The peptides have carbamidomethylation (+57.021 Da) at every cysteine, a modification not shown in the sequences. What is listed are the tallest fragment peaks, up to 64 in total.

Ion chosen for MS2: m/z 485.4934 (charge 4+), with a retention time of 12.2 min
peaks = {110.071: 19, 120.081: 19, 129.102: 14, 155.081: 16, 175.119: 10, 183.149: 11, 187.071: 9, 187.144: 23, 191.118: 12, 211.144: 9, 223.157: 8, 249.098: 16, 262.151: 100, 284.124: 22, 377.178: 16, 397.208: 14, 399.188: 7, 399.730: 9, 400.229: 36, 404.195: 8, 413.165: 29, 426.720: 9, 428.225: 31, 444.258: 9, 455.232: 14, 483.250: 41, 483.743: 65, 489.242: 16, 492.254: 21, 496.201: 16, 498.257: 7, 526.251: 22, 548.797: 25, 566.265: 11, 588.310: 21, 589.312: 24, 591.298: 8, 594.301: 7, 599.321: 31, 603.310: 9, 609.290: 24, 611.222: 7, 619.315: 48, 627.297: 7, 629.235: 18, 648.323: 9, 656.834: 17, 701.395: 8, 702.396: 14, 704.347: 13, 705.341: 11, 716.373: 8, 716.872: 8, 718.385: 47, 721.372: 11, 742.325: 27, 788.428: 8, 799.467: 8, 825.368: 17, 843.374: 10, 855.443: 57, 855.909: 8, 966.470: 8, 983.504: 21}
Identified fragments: y1 at 175.12; y2 at 262.15; y3 at 377.18; y4 at 619.32; y5 at 718.39; y6 at 855.44; y6²⁺ at 428.23; y7 at 983.50; y7²⁺ at 492.25; y8²⁺ at 548.80; y9²⁺ at 599.32; y10²⁺ at 656.83; y15³⁺ at 609.29; b2 at 211.14; b4 at 397.21; b5 at 526.25; b6 at 627.30; b7 at 742.33; b8 at 843.37; y7-NH3 at 966.47; y7-H2O²⁺ at 483.25; y7-NH3²⁺ at 483.74; y10-NH3²⁺ at 648.32; y14-H2O²⁺ at 855.91; b8-H2O at 825.37; a2 at 183.15; a5 at 498.26; internal-PG at 155.08; internal-GE at 187.07; internal-PGE at 284.12; internal-PGEE at 413.17; internal-HVK[+114.0429]D at 594.30; immonium H at 110.07
Likeliest peptide: IPGEETDTIQHVK[+114.0429]DSR, probability 99%
PTMs: a diglycine remnant of ubiquitin on K13; Matched intensity: 67%; Species: Mus musculus; Precursor neutral mass: 1937.944 Da

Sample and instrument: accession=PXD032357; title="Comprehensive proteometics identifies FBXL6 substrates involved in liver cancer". The biological source of the sample is Mus musculus. Tissue ground in liquid nitrogen, lysed in 8 M urea with protease inhibitors and sonicated; proteins digested and ubiquitinated peptides enriched for label-free quantitative ubiquitomics on an Orbitrap Fusion. The sample: material: liver tissue; health: tumour-adjacent tissue. Cleavage enzyme: trypsin. Instrument: Orbitrap Fusion (fragmentation by HCD).